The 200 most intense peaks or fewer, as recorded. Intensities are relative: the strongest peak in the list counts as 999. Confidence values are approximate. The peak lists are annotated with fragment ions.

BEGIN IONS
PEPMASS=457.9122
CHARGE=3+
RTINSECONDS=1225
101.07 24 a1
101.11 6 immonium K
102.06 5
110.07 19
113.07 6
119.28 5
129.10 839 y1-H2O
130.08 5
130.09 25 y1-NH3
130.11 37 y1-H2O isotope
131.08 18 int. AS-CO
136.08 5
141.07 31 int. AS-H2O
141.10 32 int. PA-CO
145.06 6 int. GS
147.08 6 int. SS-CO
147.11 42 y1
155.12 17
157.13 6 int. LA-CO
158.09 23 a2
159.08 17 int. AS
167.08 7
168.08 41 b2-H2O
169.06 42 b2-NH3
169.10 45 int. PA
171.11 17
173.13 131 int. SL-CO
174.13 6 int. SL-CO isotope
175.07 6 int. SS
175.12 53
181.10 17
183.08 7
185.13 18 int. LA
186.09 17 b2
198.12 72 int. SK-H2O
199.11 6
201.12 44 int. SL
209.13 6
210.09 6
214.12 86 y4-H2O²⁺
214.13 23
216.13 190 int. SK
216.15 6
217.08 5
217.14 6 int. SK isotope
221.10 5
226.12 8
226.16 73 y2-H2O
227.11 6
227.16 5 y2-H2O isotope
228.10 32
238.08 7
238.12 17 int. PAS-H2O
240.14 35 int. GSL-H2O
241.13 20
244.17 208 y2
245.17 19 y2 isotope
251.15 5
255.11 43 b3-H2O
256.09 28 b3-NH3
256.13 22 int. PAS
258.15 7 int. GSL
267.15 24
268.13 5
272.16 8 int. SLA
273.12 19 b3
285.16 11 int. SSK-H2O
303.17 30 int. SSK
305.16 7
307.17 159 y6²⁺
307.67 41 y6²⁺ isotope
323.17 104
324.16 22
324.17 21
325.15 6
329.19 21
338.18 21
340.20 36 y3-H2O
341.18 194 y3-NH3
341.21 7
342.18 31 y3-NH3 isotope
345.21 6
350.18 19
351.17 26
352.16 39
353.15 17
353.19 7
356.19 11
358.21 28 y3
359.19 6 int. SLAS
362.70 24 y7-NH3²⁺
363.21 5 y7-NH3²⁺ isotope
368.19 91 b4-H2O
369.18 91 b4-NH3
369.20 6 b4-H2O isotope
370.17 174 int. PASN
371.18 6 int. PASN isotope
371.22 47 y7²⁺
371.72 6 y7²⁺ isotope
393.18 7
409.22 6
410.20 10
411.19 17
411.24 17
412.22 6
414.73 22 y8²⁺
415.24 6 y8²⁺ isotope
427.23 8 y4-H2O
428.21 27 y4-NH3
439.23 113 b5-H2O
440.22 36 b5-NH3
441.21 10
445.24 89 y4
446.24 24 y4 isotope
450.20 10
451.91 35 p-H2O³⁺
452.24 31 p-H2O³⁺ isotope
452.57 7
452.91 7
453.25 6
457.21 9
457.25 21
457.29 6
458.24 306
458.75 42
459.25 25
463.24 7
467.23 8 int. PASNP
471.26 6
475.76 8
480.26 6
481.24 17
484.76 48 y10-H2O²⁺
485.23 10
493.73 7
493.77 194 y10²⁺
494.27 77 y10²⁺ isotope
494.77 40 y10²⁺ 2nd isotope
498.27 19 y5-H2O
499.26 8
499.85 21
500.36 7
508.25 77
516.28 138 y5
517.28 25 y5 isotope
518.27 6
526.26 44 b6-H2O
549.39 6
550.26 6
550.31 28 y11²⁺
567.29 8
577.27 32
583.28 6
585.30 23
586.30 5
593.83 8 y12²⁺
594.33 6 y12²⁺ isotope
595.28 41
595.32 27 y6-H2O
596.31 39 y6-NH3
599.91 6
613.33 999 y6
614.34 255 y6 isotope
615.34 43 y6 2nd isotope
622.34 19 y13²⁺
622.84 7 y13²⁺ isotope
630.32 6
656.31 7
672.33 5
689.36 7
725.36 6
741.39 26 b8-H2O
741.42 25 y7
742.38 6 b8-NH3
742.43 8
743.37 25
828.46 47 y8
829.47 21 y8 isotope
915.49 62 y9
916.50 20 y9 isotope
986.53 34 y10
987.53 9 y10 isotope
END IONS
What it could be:
  QGSLASSKPASNPK (99%)
PTMs: none
Elemental formula: C57H98N18O21
Mass error: -0.5 ppm
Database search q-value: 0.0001
Protein match: A-kinase anchor protein 11 (AKAP11, Q9UKA4)
Protein positions: 1609-1622

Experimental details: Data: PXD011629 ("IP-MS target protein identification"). Monoclonal antibodies were used to immunoprecipitate their target proteins from cell culture extracts, maize or zebrafish tissue lysates. The specific bands, identified by comparison with a negative antibody control on SDS-PAGE and Western blot, were excised and analysed by LC-MS/MS to identify the antigen. Sample conditions: material: SDS-PAGE gel band of immunoprecipitate; treatment: immunoprecipitation with monoclonal antibody; extract: antibody pull-down, in-gel digest. Digestion: trypsin. For these spectra the fragmentation method was HCD.